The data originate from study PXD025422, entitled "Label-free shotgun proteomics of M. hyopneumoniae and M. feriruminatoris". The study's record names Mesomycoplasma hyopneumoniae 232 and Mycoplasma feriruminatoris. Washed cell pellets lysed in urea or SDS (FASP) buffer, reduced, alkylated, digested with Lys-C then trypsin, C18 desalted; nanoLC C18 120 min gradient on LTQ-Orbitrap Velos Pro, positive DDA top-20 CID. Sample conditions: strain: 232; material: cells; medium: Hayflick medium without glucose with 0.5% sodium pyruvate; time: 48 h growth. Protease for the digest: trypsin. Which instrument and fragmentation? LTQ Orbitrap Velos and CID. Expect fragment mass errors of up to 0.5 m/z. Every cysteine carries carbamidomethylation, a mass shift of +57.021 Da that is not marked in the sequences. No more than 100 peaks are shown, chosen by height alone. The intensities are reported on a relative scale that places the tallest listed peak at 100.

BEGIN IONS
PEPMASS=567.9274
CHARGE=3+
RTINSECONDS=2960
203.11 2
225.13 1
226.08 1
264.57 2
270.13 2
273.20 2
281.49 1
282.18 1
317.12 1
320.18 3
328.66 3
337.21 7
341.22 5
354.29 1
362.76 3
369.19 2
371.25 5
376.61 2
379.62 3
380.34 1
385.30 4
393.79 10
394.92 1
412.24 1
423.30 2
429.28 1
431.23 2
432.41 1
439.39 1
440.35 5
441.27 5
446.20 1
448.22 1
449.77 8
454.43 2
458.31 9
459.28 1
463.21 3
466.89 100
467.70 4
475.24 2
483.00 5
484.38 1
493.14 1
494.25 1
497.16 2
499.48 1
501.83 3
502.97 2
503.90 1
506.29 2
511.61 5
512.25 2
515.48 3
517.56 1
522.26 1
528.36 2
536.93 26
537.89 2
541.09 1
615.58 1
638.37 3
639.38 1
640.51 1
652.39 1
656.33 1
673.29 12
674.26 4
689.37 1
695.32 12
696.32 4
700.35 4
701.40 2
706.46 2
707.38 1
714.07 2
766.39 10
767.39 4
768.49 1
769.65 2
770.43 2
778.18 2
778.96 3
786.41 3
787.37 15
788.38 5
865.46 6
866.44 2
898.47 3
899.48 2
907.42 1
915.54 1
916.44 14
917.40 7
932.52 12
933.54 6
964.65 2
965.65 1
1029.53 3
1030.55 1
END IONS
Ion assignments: 700.35 -> y(5) | 787.37 -> y(6) | 916.44 -> y(7) | 1029.53 -> y(8) | 515.48 -> y(8)²⁺ | 673.29 -> b(5) | 786.41 -> b(6) | 393.79 -> b(6)²⁺ | 458.31 -> b(7)²⁺ | 501.83 -> b(8)²⁺ | 674.26 -> b(5) 13C | 701.40 -> y(5) 13C | 788.38 -> y(6) 13C | 917.40 -> y(7) 13C | 1030.55 -> y(8) 13C
Proposed peptide: RCNNQLESYNFEK (confident, 99%)
Mods: only the fixed ones | Molecular formula: C71H108N22O25S | Calculated mass: 1700.7577 Da | Error: +1.6 ppm | Intensity explained: 21% | Source protein: ATPase dynein-related AAA domain-containing protein (mhp696, Q5ZZL2) | Residues: 217-229 | Protein's organism: Mesomycoplasma hyopneumoniae | Order not shown by the fragments: R1-Q5, Y9-K13